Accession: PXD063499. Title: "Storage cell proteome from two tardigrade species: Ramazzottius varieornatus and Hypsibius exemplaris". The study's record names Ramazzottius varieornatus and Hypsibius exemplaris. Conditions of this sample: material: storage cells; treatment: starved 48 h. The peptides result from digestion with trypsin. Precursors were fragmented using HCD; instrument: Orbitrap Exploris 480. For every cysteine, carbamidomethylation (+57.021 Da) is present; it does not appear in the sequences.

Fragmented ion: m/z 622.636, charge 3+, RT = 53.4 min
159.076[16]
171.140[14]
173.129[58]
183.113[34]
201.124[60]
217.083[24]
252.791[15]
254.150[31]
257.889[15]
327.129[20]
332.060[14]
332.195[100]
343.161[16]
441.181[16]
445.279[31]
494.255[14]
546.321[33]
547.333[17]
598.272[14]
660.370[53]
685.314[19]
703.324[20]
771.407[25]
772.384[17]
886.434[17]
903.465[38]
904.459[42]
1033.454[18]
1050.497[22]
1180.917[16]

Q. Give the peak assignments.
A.
159.076 internal SA
173.129 a2+
183.113 b2-H2O+
201.124 b2+
217.083 internal SE
254.150 b3-H2O+
332.195 y3+
445.279 y4+
546.321 y5+
598.272 b6-H2O+
660.370 y6+
685.314 b7-H2O+
703.324 b7+
771.407 y7-NH3+
886.434 y8-NH3+
903.465 y8+
1033.454 y9-NH3+
1050.497 y9+

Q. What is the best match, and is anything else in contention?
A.
#1 LSASEQSLM[+15.9949]DQNTINAK 99%